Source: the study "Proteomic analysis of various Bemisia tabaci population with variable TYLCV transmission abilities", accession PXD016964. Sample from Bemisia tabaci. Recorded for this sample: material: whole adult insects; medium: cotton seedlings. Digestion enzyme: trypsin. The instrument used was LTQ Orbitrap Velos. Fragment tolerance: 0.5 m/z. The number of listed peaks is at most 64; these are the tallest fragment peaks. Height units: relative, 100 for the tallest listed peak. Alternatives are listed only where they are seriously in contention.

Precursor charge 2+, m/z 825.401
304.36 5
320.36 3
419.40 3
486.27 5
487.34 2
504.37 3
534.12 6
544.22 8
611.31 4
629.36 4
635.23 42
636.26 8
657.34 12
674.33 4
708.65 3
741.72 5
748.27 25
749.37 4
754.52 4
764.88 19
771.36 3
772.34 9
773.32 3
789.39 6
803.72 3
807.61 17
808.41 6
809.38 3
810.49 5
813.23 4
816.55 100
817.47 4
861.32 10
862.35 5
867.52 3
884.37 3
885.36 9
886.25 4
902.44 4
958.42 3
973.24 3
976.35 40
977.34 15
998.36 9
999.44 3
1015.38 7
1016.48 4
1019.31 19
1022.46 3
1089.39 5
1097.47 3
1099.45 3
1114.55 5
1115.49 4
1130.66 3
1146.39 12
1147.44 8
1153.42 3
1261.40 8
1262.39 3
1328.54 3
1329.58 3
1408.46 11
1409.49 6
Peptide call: QLFDGIDLITDDER
P(correct): 0.99
Other candidates: nothing close
Chemical formula: C71H112N18O27
Explained intensity: 74%
Backbone bonds with an ion: 9 of 13
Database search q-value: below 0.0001
Neutral mass: 1648.787 Da
Stretches of unproven order: Q1-L2, D11-R14
Peaks accounted for: 816.55 precursor-H2O^2+; 635.23 y5; 976.35 y8; 748.27 y6; 977.34 y8 iso1; 657.34 b6-NH3; 1146.39 y10; 1408.46 y12; 861.32 y7; 885.36 b8-NH3; 772.34 b7-NH3; 998.36 b9-NH3; 1261.40 y11; 636.26 y5 iso1; 544.22 b5-NH3; 1147.44 y10 iso1; 1015.38 b9; 789.39 b7; 534.12 y4; 1409.49 y12 iso1; 486.27 b4-H2O; 1089.39 y9; 862.35 y7 iso1; 749.37 y6 iso1; 902.44 b8; 886.25 b8-NH3 iso1; 674.33 b6; 1016.48 b9 iso1; 999.44 b9-NH3 iso1; 1262.39 y11 iso1; 773.32 b7-NH3 iso1; 958.42 y8-H2O; 771.36 b7-H2O; 1099.45 b10-NH3; 884.37 b8-H2O; 1329.58 b12-NH3; 1328.54 b12-H2O